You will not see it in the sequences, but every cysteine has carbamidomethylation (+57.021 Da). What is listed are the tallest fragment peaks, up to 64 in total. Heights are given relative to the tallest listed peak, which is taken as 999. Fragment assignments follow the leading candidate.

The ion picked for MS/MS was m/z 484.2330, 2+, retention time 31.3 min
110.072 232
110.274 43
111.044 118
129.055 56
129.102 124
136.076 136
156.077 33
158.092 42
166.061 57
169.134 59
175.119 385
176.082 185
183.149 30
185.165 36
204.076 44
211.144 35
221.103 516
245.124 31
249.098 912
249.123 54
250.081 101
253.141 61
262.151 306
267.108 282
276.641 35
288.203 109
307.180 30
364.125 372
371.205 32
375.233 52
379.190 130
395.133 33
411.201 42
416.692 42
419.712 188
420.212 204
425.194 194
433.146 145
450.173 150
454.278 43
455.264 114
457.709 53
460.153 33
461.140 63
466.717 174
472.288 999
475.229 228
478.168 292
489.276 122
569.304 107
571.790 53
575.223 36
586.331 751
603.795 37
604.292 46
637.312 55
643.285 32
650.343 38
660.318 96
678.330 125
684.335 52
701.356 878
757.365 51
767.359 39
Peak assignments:
y1	175.119
y2	262.151
y3	375.233
y4	472.288
y5	586.331
y6	701.356
y7++	419.712
b2	267.108
y1-NH3	158.092
y2-NH3	245.124
y4-H2O	454.278
y4-NH3	455.264
y5-NH3	569.304
y6-NH3	684.335
y7-NH3++	411.201
b2-H2O	249.098
b3-H2O	364.125
b4-H2O	478.168
b5-H2O	575.223
precursor-H2O++	475.229
int PI-CO	183.149
int PI	211.144
Imm-H	110.072
ID: EHDNPISR
ID confidence: confident, 99%
Chemical formula: C39H62N14O15
Precursor mass error: -0.5 ppm
Intensity explained: 63%
Taxon: Homo sapiens
Measured neutral mass: 966.451 Da
Stretches of unproven order: none

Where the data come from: The sample was sourced from Homo sapiens. Ion dissociation was performed by HCD.